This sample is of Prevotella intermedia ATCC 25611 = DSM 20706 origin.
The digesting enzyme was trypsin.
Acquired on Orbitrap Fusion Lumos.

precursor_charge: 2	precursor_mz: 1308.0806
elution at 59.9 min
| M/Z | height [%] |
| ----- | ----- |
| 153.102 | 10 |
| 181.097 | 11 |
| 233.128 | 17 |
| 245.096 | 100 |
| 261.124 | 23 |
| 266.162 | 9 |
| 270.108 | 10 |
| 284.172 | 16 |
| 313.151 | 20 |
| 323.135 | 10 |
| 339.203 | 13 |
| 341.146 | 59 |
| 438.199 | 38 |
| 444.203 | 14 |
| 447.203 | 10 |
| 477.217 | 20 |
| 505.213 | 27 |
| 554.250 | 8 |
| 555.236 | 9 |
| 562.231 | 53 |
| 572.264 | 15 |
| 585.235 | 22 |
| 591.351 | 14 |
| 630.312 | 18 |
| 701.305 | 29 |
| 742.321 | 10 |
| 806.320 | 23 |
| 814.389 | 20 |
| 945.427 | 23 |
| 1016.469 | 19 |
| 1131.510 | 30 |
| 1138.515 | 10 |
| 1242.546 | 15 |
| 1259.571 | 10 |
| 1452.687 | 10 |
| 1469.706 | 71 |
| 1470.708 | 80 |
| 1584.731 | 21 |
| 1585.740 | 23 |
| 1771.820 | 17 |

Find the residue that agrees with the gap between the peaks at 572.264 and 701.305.
Difference 129.041, in line with glutamate (E) (residue mass 129.043).

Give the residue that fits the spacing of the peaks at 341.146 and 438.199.
A difference of 97.053 is observed; it matches proline (P), residue mass 97.053.

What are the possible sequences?
[-17.0265]-QGTAPM[+15.9949]PYWDPLQWMIEQC[+57.0215]HK, probability 99%

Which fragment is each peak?
y2 284.172, y3 444.203, y4 572.264, y5 701.305, y6 814.389, y7 945.427, y8 1131.510, y9 1259.571, y11 1469.706, y12 1584.731, b3 270.108, b4 341.146, b5 438.199, b6 585.235, y2-H2O 266.162, y4-H2O 554.250, y4-NH3 555.236, y9-NH3 1242.546, y11-NH3 1452.687, b4-H2O 323.135, a4 313.151, internal PY-CO 233.128, internal PM[+15.9949] 245.096, internal PY 261.124, internal PLQ 339.203, internal PYW 447.203, internal PM[+15.9949]PY 505.213, internal PYWD 562.231, internal PM[+15.9949]PYWD 806.320, y11 M+1 1470.708, y12 M+1 1585.740